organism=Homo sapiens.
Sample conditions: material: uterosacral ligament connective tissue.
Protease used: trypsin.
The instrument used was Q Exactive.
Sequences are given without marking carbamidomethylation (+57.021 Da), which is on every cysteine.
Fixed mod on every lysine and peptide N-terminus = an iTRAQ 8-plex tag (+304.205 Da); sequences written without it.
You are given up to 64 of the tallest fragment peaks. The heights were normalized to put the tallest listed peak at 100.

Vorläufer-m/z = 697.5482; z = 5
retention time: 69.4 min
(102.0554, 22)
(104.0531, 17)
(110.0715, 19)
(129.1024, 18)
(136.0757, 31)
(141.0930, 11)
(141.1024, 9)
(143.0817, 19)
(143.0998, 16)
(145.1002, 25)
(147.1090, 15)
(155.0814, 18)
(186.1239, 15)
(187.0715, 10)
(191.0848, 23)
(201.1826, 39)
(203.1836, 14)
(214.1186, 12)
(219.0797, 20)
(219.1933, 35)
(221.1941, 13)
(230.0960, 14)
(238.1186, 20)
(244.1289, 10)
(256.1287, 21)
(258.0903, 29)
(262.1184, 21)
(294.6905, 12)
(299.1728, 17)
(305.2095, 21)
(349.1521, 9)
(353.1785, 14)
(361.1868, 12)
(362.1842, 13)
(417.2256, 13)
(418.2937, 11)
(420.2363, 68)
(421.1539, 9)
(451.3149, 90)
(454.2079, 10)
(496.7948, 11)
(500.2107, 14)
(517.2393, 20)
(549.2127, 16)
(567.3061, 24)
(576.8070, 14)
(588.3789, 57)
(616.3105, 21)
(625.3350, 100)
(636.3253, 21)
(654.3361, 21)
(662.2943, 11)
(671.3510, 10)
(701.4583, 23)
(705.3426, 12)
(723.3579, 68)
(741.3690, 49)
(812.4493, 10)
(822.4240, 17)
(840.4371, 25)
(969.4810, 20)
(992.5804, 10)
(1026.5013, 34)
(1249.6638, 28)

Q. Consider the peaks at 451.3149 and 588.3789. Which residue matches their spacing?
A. gap=137.0640; residue=histidine (H); residue mass=137.0589

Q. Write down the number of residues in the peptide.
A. It has 25 residues.

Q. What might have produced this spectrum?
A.
1. DFSSVEGVSMEPGTFNVFPCYQLHK: 99%

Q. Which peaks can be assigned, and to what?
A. 625.3350 -> y7^2+, 451.3149 -> y1, 420.2363 -> b1, 723.3579 -> b4-H2O, 588.3789 -> y2, 741.3690 -> b4, 1026.5013 -> b7, 136.0757 -> imm. Y, 258.0903 -> int PC, 1249.6638 -> y7, 840.4371 -> b5, 567.3061 -> b2, 191.0848 -> int SM-CO, 701.4583 -> y3, 102.0554 -> imm. E, 262.1184 -> int FN, 616.3105 -> int PGTFNV, 636.3253 -> b3-H2O, 305.2095 -> whole tag, 256.1287 -> int PGT, 654.3361 -> b3, 969.4810 -> b6, 219.0797 -> int SM, 238.1186 -> int PGT-H2O, 517.2393 -> int PGTFN, 110.0715 -> imm. H, 155.0814 -> int PG, 822.4240 -> b5-H2O, 104.0531 -> imm. M, 549.2127 -> int PCYQ, 186.1239 -> int NV-CO, 576.8070 -> y6^2+, 230.0960 -> int PC-CO, 417.2256 -> y7^3+, 214.1186 -> int NV, 361.1868 -> int FNV, 294.6905 -> y2^2+, 496.7948 -> y5^2+, 662.2943 -> int PCYQL, 992.5804 -> y5, 244.1289 -> int GVS, 671.3510 -> y14^3+, 187.0715 -> int EG, 421.1539 -> int PCY

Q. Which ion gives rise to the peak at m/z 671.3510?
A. m/z 671.3510 = y14^3+; the last 14 residues (PGTFNVFPCYQLHK), charge 3+.

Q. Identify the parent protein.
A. Collagen alpha-1(XIV) chain (COL14A1, Q05707), residues 1242 to 1266.

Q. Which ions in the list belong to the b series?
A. b1, b2, b3, b4, b5, b6 and b7.